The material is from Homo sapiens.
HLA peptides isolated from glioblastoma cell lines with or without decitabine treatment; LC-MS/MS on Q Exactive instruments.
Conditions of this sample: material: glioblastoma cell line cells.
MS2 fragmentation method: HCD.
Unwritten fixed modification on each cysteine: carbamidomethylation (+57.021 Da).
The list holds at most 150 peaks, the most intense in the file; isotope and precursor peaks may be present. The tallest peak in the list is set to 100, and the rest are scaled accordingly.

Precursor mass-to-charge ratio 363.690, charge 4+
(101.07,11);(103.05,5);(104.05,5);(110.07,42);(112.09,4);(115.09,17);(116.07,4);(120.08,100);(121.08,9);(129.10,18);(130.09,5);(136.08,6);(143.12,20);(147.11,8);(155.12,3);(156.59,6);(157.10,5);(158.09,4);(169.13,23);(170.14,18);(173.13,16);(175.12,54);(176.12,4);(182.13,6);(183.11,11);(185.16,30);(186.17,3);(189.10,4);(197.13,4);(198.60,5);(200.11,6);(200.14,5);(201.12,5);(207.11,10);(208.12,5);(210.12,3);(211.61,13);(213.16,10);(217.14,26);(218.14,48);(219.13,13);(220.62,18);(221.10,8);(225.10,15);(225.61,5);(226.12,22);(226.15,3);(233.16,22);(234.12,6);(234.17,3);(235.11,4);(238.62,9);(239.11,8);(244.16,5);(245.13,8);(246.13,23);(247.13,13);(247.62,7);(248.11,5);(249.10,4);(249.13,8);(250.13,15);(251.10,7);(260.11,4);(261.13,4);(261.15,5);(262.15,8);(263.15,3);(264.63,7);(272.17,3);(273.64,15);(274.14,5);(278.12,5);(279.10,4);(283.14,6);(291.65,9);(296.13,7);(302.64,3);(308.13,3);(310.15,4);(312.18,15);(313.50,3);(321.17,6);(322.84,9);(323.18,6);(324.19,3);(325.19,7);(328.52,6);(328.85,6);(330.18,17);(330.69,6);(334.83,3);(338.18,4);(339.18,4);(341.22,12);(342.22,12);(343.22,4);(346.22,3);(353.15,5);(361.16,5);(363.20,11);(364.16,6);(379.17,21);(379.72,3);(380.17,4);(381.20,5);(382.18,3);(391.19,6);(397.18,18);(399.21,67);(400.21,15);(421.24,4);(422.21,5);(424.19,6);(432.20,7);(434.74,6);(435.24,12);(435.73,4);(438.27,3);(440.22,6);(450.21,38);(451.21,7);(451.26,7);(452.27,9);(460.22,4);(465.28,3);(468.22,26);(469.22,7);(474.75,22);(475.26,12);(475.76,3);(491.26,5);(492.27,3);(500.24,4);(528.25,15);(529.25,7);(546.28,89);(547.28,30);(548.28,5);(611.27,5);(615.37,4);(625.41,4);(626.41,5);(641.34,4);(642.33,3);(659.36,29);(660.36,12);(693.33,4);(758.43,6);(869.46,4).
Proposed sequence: ASHTAPQ(+0.98)VLFSHR
ID confidence: toss-up, 60%
Alternative assignments: ASHTAPQVLFSHR with an M+1 precursor, long shot, 35%
Organism: Homo sapiens; Measured neutral mass: 1450.731 Da
Marked peaks (top candidate): [(175.12, "y1 +R"), (312.18, "y2 +H"), (156.59, "y2^2"), (399.21, "y3 +S"), (200.11, "y3^2"), (546.28, "y4 +F"), (273.64, "y4^2"), (659.36, "y5 +L"), (330.18, "y5^2"), (758.43, "y6 +V"), (379.72, "y6^2"), (296.13, "b3 +ASH"), (397.18, "b4 +T"), (468.22, "b5 +A"), (283.14, "b6^2 +P"), (158.09, "y1-17"), (381.20, "y3-18"), (382.18, "y3-17"), (529.25, "y4-17"), (642.33, "y5-17"), (869.46, "y7-18"), (435.24, "y7-18^2"), (278.12, "b3-18"), (379.17, "b4-18"), (450.21, "b5-18"), (225.61, "b5-18^2"), (440.22, "a5"), (185.16, "internal-VL-28"), (207.11, "internal-FS-28"), (213.16, "internal-VL"), (221.10, "internal-HT-18"), (225.10, "internal-SH"), (235.11, "internal-FS"), (239.11, "internal-HT"), (310.15, "internal-HTA"), (110.07, "immonium H"), (112.09, "immonium R-17"), (120.08, "immonium F"), (121.08, "immonium F M+1"), (176.12, "y1 M+1"), (186.17, "internal-VL-28 M+1"), (330.69, "y5^2 M+1"), (380.17, "b4-18 M+1"), (400.21, "y3 M+1"), (435.73, "y7-18^2 M+1"), (451.21, "b5-18 M+1"), (469.22, "b5 M+1"), (547.28, "y4 M+1"), (548.28, "y4 M+2"), (660.36, "y5 M+1")]